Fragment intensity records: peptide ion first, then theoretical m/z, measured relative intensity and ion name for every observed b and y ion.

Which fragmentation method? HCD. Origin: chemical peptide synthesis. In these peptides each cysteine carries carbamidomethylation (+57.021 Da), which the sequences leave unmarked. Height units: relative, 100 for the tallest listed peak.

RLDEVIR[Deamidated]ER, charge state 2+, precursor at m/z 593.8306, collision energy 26
```
<175.119, 69> "y1"
<304.162, 18> "y2"
<385.219, 100> "b3"
<514.262, 28> "b4"
<613.330, 10> "b5"
<673.399, 12> "y5"
<726.414, 27> "b6"
<802.442, 74> "y6"
<883.500, 10> "b7"
<1012.542, 39> "b8"
<1030.553, 7> "y8"
```

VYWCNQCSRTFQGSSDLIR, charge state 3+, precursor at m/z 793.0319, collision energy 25
```
<175.119, 5> "y1"
<263.139, 20> "b2"
<288.203, 2> "y2"
<401.287, 5> "y3"
<449.218, 5> "b3"
<603.346, 3> "y5"
<609.249, 2> "b4"
<627.761, 2> "b9++"
<640.341, 7> "y11++"
<678.285, 3> "b10++"
<683.857, 12> "y12++"
<690.378, 3> "y6"
<723.292, 2> "b5"
<747.400, 19> "y7"
<763.873, 22> "y13++"
<827.902, 19> "y14++"
<851.350, 3> "b6"
<875.458, 11> "y8"
<884.923, 52> "y15++"
<964.939, 89> "y16++"
<1022.527, 3> "y9"
<1057.978, 100> "y17++"
<1139.510, 10> "y18++"
```

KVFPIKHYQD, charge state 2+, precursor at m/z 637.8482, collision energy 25
```
<134.045, 1> "y1"
<228.171, 24> "b2"
<262.103, 21> "y2"
<375.239, 44> "b3"
<425.167, 17> "y3"
<450.732, 15> "y7++"
<507.300, 9> "b8++"
<524.267, 77> "y8++"
<562.226, 28> "y4"
<571.329, 79> "b9++"
<573.801, 23> "y9++"
<585.376, 8> "b5"
<690.321, 14> "y5"
<713.471, 16> "b6"
<803.405, 4> "y6"
<850.530, 10> "b7"
<900.457, 100> "y7"
<1013.593, 19> "b8"
<1047.526, 67> "y8"
<1146.594, 19> "y9"
```

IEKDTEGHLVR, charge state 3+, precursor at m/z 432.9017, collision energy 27
```
<175.119, 8> "y1"
<243.134, 17> "b2"
<262.669, 8> "y4++"
<274.187, 9> "y2"
<291.180, 14> "y5++"
<355.701, 3> "y6++"
<387.271, 21> "y3"
<406.225, 10> "y7++"
<455.717, 5> "b8++"
<463.738, 26> "y8++"
<486.256, 3> "b4"
<524.330, 6> "y4"
<527.786, 100> "y9++"
<581.352, 18> "y5"
<592.307, 52> "y10++"
<710.394, 7> "y6"
<716.346, 1> "b6"
<811.442, 11> "y7"
<926.469, 19> "y8"
```

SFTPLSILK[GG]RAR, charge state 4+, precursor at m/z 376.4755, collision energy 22
```
<235.108, 8> "b2"
<290.859, 2> "y6+++"
<319.870, 2> "y7+++"
<322.701, 3> "y4++"
<336.155, 6> "b3"
<379.243, 25> "y5++"
<389.916, 25> "y9+++"
<423.598, 22> "y10+++"
<433.208, 3> "b4"
<435.785, 23> "y6++"
<479.301, 100> "y7++"
<535.843, 12> "y8++"
<546.292, 3> "b5"
<584.370, 10> "y9++"
<633.324, 1> "b6"
```

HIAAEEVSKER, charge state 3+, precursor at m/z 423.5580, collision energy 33
```
<175.119, 17> "y1"
<216.632, 2> "y3++"
<251.150, 34> "b2"
<260.148, 13> "y4++"
<304.162, 14> "y2"
<309.682, 8> "y5++"
<322.187, 10> "b3"
<374.203, 4> "y6++"
<393.224, 23> "b4"
<432.257, 21> "y3"
<438.725, 5> "y7++"
<474.243, 9> "y8++"
<509.762, 16> "y9++"
<519.289, 100> "y4"
<522.267, 32> "b5"
<566.304, 4> "y10++"
<618.357, 29> "y5"
<651.310, 32> "b6"
<747.400, 15> "y6"
<750.378, 2> "b7"
<876.442, 8> "y7"
<947.479, 6> "y8"
<1018.516, 3> "y9"
```

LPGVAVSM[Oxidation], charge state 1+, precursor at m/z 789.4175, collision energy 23
```
<166.053, 1> "y1"
<211.144, 2> "b2"
<253.085, 13> "y2"
<268.166, 1> "b3"
<352.154, 7> "y3"
<367.234, 12> "b4"
<423.191, 21> "y4"
<438.271, 40> "b5"
<522.259, 4> "y5"
<537.340, 100> "b6"
<579.281, 14> "y6"
<624.372, 28> "b7"
<676.333, 24> "y7"
```

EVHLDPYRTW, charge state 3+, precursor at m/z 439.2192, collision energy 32
```
<205.097, 20> "y1"
<229.118, 3> "b2"
<306.145, 14> "y2"
<361.685, 28> "y5++"
<366.177, 45> "b3"
<462.246, 97> "y3"
<479.261, 3> "b4"
<544.270, 4> "y8++"
<594.288, 18> "b5"
<625.309, 100> "y4"
<691.341, 4> "b6"
<722.362, 72> "y5"
<837.389, 4> "y6"
```

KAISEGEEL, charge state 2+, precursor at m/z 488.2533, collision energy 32
```
<132.102, 100> "y1"
<200.139, 7> "b2"
<261.145, 4> "y2"
<313.223, 28> "b3"
<400.255, 9> "b4"
<529.298, 18> "b5"
<586.320, 23> "b6"
<715.362, 63> "b7"
<844.405, 55> "b8"
```

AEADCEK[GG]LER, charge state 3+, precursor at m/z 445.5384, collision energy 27
```
<175.119, 42> "y1"
<201.087, 86> "b2"
<272.124, 4> "b3"
<304.162, 50> "y2"
<330.195, 6> "y4++"
<417.246, 67> "y3"
<474.732, 73> "y6++"
<532.245, 45> "y7++"
<567.764, 100> "y8++"
<632.285, 12> "y9++"
<659.383, 50> "y4"
<788.426, 36> "y5"
<948.457, 28> "y6"
<1063.484, 12> "y7"
```

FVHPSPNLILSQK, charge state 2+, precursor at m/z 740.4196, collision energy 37
```
<147.113, 18> "y1"
<247.144, 2> "b2"
<275.171, 8> "y2"
<362.203, 32> "y3"
<384.203, 100> "b3"
<390.195, 2> "b7++"
<456.779, 3> "y8++"
<475.287, 36> "y4"
<548.822, 2> "y10++"
<568.288, 6> "b5"
<588.372, 15> "y5"
<617.351, 2> "y11++"
<701.456, 3> "y6"
<779.383, 19> "b7"
<815.499, 3> "y7"
<892.468, 25> "b8"
<912.551, 35> "y8"
<999.583, 10> "y9"
<1005.552, 16> "b9"
<1096.636, 45> "y10"
```

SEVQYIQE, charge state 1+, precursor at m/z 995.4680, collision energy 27
```
<217.082, 22> "b2"
<276.119, 25> "y2"
<316.150, 18> "b3"
<389.203, 8> "y3"
<444.209, 43> "b4"
<552.266, 10> "y4"
<607.272, 100> "b5"
<680.325, 5> "y5"
<720.356, 35> "b6"
<848.415, 6> "b7"
```